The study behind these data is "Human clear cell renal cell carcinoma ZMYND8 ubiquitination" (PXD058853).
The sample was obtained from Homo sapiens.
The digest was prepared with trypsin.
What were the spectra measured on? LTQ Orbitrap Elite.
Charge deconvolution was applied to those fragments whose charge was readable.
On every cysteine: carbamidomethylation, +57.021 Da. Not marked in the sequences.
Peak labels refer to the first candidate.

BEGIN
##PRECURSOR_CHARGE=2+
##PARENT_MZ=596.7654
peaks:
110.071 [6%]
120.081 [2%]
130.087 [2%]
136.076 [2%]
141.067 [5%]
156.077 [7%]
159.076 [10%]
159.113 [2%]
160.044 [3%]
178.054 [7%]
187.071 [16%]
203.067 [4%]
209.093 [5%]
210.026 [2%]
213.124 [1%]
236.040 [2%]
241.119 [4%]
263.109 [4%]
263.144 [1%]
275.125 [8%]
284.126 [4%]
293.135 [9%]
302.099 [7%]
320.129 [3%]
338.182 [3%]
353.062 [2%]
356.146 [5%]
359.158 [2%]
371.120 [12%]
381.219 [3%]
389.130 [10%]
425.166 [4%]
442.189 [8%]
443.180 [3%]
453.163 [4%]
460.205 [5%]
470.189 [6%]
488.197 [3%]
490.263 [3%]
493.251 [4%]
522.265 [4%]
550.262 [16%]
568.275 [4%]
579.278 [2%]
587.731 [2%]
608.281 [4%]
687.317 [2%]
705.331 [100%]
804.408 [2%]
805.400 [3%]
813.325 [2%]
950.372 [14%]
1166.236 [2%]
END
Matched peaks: y1 +H at 156.077 | y2 +H at 293.135 | y4 +TV at 493.251 | y5 +D at 608.281 | y6 +P at 705.331 | y7 +V at 804.408 | b2 +GE at 187.071 | b3 +D at 302.099 | b4 +S at 389.130 | b5 +V at 488.197 | y2-H2O at 275.125 | y6-H2O at 687.317 | b4-H2O at 371.120 | b5-H2O at 470.189 | a2 at 159.076 | a5 at 460.205 | internal DS at 203.067 | internal TVH at 338.182 | internal PDTVH at 550.262 | imm H at 110.071
Leading candidate: GEDSVPDTVHH
Estimated confidence: 0.99
Chemical formula: C49H73N15O20
Observed mass: 1191.516 Da